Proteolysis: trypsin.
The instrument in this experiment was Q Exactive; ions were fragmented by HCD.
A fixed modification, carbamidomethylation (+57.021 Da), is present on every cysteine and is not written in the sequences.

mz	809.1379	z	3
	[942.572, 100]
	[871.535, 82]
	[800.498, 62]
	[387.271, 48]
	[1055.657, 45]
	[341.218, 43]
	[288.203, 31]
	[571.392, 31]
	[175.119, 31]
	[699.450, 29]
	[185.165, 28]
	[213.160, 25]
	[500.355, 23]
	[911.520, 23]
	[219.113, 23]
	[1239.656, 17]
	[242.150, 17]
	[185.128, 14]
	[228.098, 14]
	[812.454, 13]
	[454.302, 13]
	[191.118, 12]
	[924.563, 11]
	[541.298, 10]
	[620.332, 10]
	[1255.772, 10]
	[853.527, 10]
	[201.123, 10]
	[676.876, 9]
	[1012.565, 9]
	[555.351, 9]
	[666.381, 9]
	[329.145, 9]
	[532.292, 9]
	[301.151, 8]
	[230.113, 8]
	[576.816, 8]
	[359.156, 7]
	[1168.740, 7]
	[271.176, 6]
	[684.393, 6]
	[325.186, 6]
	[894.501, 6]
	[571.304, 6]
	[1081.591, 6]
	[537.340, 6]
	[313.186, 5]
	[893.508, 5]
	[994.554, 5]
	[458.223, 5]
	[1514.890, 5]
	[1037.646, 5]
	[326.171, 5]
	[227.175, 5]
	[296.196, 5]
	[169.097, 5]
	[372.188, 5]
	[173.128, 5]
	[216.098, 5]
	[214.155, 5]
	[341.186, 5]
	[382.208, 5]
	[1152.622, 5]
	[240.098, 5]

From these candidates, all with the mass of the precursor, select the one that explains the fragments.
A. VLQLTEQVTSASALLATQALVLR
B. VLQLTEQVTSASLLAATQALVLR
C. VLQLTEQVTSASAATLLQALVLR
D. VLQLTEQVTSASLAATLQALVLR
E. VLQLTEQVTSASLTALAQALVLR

Choice B, VLQLTEQVTSASLLAATQALVLR. In terms of matched b and y ions, the counts are 19 for A, 21 for B, 17 for C, 18 for D and 18 for E.

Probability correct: 99%
Peak annotations:
| m/z | ion |
|---|---|
| 173.128 | int. VT-CO |
| 175.119 | y1+ |
| 185.128 | int. LA |
| 185.165 | a2+ |
| 201.123 | int. VT |
| 213.160 | b2+ |
| 214.155 | int. LQ-CO |
| 227.175 | int. LL |
| 230.113 | int. TQ |
| 242.150 | int. LQ |
| 271.176 | y2-NH3+ |
| 288.203 | y2+ |
| 301.151 | int. ATQ |
| 313.186 | int. QAL |
| 341.218 | b3+ |
| 359.156 | int. TEQ |
| 372.188 | int. AATQ |
| 387.271 | y3+ |
| 454.302 | b4+ |
| 458.223 | int. TEQV |
| 500.355 | y4+ |
| 537.340 | b5-H2O+ |
| 555.351 | b5+ |
| 571.392 | y5+ |
| 666.381 | b6-H2O+ |
| 684.393 | b6+ |
| 699.450 | y6+ |
| 800.498 | y7+ |
| 812.454 | b7+ |
| 853.527 | y8-H2O+ |
| 871.535 | y8+ |
| 893.508 | b8-H2O+ |
| 911.520 | b8+ |
| 924.563 | y9-H2O+ |
| 942.572 | y9+ |
| 994.554 | b9-H2O+ |
| 1012.565 | b9+ |
| 1037.646 | y10-H2O+ |
| 1055.657 | y10+ |
| 1081.591 | b10-H2O+ |
| 1152.622 | b11-H2O+ |
| 1168.740 | y11+ |
| 1239.656 | b12-H2O+ |
| 1255.772 | y12+ |
| 1514.890 | y15+ |